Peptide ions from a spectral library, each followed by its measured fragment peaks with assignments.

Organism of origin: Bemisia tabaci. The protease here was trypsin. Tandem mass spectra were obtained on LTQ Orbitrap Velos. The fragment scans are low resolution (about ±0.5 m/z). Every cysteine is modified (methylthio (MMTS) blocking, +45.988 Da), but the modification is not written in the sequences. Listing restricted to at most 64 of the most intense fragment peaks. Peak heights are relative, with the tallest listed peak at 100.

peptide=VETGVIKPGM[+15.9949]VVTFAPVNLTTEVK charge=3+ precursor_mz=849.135
500.55[14] (y9^2+);501.35[6];536.28[4];581.24[3] (b6-H2O);599.49[13];600.43[3]
613.90[3] (b12^2+);628.28[11];660.57[5];664.44[4] (b13^2+);709.14[3];717.26[4]
723.87[4];724.51[4];727.39[7] (b7);728.70[9] (b14-H2O^2+);729.49[7];730.38[6]
731.27[4];737.95[4] (b14^2+);741.55[3];759.62[4];764.49[19] (b15-H2O^2+);765.41[3]
767.28[4];773.50[22] (b15^2+);804.33[6] (y7);819.59[4];828.61[3];837.09[7]
837.82[5];864.55[20] (b9-NH3);874.51[23];890.06[6];901.86[3];909.70[5]
918.48[3];936.51[3];947.49[4];973.87[5] (y18^2+);974.48[6];1000.44[100] (y9)
1001.43[39] (y9 iso1);1002.44[4];1030.64[10] (y19^2+);1071.46[28] (y10);1072.50[9] (y10 iso1);1127.56[3] (b11)
1150.29[4];1151.19[6];1159.23[17] (y22^2+);1160.04[3];1199.77[8];1200.60[10] (y11-H2O or b23^2+)
1218.51[13] (y11);1219.52[6] (y11 iso1);1226.46[6] (b12);1304.33[4];1319.53[14] (y12);1320.57[6] (y12 iso1)
1328.53[4];1417.57[7];1418.58[7];1545.58[3] (b15)
Est. probability: 0.98

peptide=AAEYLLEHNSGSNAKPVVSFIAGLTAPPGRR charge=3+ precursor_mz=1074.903
582.37[6] (y5);672.03[7] (y13^2+);766.55[6];790.43[8] (b7);811.84[11] (y24^3+);812.54[8]
819.64[34] (y16^2+);820.53[8];849.09[11];854.92[9] (y25^3+);883.64[10] (y17^2+);887.46[5]
892.69[12] (y26^3+);919.14[10] (y18^2+);924.61[6] (y9);927.44[12] (b8);930.56[16] (y27^3+);976.17[7]
979.35[7];984.82[18] (b19^2+ or y28^3+);985.51[8];1001.82[5];1014.92[4];1019.71[10] (y20^2+)
1020.44[5];1027.50[6];1028.27[6];1041.35[10] (b9);1042.47[7] (b9 iso1);1048.22[22] (y21^2+)
1049.04[10];1051.43[7] (y30^3+);1056.49[6];1057.47[8];1060.40[5];1063.04[14]
1083.08[7];1091.74[40] (y22^2+);1092.58[11];1140.20[20];1141.21[7];1148.73[66] (y23^2+)
1149.50[33];1150.17[6] (b22^2+);1185.49[4] (b11);1208.33[13] (y24-H2O^2+);1209.13[16];1217.26[100] (y24^2+)
1218.10[42];1263.86[5];1272.70[14] (b12 or y25-H2O^2+);1273.67[15];1281.78[50] (y25^2+);1282.60[37]
1329.38[8];1330.23[6];1338.28[28] (y26^2+);1339.17[26];1394.91[5] (y27^2+);1395.72[11]
1524.79[6] (b30^2+);1525.75[7];1585.59[8] (b15);1586.62[6] (b15 iso1)
Est. probability: 0.99

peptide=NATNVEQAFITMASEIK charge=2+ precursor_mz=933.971
476.40[27] (y4);483.38[10];500.25[24] (b5);547.33[25] (y5);611.35[8];612.29[8] (b6-NH3)
629.34[11] (b6);678.35[24] (y6);679.51[13] (y6 iso1);740.33[10] (b7-NH3);757.41[12] (b7);779.42[100] (y7)
780.38[26] (y7 iso1);781.44[9];794.36[13];810.36[8] (b8-H2O);811.47[25];812.48[7]
828.39[26] (b8);835.30[9];841.53[24] (y15^2+);868.10[7] (y16-H2O^2+);874.22[7] (y8-H2O);892.38[36] (y8)
893.46[22] (y8 iso1);902.66[9];903.46[9];916.37[13];916.99[15];918.99[9]
924.99[49] (p-H2O^2+);957.38[8] (b9-H2O);958.42[7];975.39[14] (b9);976.46[9] (b9 iso1);1010.97[9]
1039.40[70] (y9);1040.36[36] (y9 iso1);1041.38[17];1070.43[8] (b10-H2O);1071.40[19] (b10-NH3);1080.48[7]
1088.41[32] (b10);1089.42[17] (b10 iso1);1099.39[7];1110.47[49] (y10);1111.46[42] (y10 iso1);1112.48[12]
1189.49[8] (b11);1190.45[7] (b11 iso1);1238.48[41] (y11);1239.44[31] (y11 iso1);1240.51[10];1367.50[78] (y12)
1368.50[61] (y12 iso1);1369.49[11];1391.36[17];1392.59[12];1393.53[7];1466.56[16] (y13)
1467.54[9] (y13 iso1);1468.55[7];1580.73[18] (y14);1581.66[12] (y14 iso1)
Est. probability: 0.99